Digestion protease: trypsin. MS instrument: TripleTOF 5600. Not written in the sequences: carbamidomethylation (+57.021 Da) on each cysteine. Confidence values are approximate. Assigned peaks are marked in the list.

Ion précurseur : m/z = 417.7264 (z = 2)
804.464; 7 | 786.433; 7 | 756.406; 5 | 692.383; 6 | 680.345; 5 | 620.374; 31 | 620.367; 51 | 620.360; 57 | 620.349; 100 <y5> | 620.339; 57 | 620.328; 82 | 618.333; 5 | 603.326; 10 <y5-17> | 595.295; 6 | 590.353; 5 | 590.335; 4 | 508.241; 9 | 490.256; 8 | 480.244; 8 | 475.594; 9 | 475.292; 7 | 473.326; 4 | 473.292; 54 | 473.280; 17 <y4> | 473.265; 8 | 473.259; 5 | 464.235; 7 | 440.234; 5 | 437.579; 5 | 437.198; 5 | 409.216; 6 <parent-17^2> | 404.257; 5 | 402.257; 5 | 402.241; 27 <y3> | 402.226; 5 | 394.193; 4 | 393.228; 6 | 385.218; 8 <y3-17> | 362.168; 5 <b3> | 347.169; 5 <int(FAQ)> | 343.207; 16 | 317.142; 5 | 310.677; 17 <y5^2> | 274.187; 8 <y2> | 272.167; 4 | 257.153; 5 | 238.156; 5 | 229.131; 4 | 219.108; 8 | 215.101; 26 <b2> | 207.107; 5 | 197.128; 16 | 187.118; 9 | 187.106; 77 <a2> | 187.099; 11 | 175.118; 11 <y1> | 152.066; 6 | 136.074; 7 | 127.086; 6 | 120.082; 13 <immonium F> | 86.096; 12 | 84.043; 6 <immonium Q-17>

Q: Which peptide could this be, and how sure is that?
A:
1) DVFAQVR: almost certain, 99%

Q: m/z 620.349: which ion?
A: At m/z 620.349 the ion is y5, which denotes the last 5 residues (FAQVR), charge 1+.